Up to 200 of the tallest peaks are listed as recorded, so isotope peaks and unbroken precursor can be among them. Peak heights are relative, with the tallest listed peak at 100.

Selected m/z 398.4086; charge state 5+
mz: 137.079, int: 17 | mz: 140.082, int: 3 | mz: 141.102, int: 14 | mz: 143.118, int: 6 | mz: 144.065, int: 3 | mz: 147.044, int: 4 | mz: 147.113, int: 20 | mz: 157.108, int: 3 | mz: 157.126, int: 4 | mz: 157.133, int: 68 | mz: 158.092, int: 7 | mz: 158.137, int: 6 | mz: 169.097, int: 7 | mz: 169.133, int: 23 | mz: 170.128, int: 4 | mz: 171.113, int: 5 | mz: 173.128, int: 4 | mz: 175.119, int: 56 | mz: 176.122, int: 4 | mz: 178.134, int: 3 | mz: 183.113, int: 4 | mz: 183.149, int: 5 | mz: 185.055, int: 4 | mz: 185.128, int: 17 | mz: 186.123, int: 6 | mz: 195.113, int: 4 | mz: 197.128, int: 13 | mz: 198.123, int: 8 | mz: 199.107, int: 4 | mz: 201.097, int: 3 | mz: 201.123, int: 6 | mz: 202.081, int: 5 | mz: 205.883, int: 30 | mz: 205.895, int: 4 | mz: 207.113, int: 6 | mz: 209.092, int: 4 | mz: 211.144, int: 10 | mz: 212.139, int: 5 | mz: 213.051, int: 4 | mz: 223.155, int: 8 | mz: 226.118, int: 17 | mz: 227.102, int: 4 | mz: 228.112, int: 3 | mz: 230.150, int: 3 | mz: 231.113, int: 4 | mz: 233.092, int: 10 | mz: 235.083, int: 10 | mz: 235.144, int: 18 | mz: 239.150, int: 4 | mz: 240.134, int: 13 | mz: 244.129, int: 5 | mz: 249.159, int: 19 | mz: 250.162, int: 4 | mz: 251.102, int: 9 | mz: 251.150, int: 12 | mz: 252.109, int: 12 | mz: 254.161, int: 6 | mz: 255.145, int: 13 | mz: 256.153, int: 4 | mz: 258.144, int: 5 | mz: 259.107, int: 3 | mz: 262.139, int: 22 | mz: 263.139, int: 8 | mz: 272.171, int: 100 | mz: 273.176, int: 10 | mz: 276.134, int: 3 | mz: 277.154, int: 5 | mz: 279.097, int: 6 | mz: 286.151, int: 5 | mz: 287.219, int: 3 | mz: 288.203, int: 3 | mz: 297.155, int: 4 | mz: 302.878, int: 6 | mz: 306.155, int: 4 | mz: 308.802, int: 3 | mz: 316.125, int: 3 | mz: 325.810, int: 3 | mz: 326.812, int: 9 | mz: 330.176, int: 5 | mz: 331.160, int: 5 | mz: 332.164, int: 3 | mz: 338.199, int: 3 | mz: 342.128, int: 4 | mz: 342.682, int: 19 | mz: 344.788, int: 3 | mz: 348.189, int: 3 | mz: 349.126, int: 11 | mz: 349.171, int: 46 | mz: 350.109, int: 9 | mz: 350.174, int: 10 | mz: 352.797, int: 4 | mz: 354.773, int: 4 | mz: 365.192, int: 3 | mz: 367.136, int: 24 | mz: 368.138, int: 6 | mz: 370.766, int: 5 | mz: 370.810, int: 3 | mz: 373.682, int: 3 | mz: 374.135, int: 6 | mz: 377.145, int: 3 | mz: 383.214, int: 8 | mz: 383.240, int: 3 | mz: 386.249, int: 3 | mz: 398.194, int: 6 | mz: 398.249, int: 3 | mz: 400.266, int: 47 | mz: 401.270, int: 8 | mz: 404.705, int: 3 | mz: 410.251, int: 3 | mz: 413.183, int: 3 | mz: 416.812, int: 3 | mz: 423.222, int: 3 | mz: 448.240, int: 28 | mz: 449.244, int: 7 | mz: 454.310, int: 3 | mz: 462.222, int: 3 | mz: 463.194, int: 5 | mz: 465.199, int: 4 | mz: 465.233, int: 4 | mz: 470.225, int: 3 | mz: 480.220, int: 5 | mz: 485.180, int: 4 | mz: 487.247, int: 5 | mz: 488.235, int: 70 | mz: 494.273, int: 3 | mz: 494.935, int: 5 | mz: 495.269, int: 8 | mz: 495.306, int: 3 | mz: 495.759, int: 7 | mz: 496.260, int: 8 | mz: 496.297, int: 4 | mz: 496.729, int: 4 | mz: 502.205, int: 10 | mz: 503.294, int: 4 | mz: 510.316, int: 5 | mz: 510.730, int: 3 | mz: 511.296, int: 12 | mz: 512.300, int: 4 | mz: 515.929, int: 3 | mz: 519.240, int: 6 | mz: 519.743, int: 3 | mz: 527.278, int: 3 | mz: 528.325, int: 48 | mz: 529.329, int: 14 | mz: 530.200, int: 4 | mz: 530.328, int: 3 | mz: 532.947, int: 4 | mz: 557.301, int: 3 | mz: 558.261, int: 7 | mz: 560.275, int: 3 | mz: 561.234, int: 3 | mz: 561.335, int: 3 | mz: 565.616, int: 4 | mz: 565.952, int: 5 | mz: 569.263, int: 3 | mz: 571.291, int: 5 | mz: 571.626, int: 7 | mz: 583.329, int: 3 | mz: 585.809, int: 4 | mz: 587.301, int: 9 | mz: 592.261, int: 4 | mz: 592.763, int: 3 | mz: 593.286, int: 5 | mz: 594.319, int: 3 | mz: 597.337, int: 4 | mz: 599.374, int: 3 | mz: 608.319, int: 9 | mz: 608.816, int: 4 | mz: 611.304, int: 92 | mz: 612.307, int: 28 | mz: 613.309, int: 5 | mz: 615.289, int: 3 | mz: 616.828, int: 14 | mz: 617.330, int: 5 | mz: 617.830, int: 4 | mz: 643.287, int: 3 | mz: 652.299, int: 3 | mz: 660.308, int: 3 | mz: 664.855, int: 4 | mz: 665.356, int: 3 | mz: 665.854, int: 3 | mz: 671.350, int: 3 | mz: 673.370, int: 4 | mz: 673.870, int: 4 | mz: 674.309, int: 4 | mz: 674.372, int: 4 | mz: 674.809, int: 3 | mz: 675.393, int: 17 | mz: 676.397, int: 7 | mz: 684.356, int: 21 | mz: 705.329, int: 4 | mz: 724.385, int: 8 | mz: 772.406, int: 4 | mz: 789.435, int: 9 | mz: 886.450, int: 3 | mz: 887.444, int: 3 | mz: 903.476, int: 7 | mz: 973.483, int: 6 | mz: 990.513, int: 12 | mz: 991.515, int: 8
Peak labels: y_1 at 175.119; y_2 at 272.171; y_3 at 400.266; y_4 at 528.325; y_5 at 675.393; y_5++ at 338.199; y_6 at 789.435; y_7 at 903.476; y_8 at 990.513; y_8++ at 495.759; y_10++ at 616.828; y_11++ at 673.370; y_12+++ at 494.935; y_13+++ at 532.947; y_14+++ at 571.291; b_2 at 277.154; b_5 at 643.287; y_1-H2O at 157.108; y_1-NH3 at 158.092; y_2-H2O at 254.161; y_2-NH3 at 255.145; y_3-NH3 at 383.240; y_4-H2O at 510.316; y_4-NH3 at 511.296; y_4-NH3++ at 256.153; y_6-NH3 at 772.406; y_7-NH3 at 886.450; y_8-NH3 at 973.483; y_8-NH3++ at 487.247; y_10-NH3++ at 608.319; y_11-NH3++ at 664.855; a_2 at 249.159; a_5 at 615.289; int SNN at 316.125; int GK[Carbamidomethyl]S at 330.176; int NHL at 365.192; int DNH at 367.136; int SNNF at 463.194; int DNHL at 480.220; int YDNH at 530.200; y_1 isotope at 176.122; a_2 isotope at 250.162; y_2 isotope at 273.176; int DNH isotope at 368.138; y_3 isotope at 401.270; y_12+++ isotope at 495.269; y_8++ isotope at 496.260; y_4-NH3 isotope at 512.300; y_4 isotope at 529.329; y_4 2nd isotope at 530.328; y_14+++ isotope at 571.626; y_10-NH3++ isotope at 608.816; y_10++ isotope at 617.330; y_10++ 2nd isotope at 617.830; y_11-NH3++ isotope at 665.356; y_11-NH3++ 2nd isotope at 665.854; y_11++ isotope at 673.870; y_11++ 2nd isotope at 674.372; y_5 isotope at 676.397; y_8 isotope at 991.515
ID: LYDNHLGK[Carbamidomethyl]SNNFQKPR
Confidence in the match: 70%

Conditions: Organism: Mus musculus. Sample conditions: genotype: wild type; treatment: IgG control pull-down. Cleaved with trypsin. The measurements used Q Exactive as the mass spectrometer and HCD for fragmentation.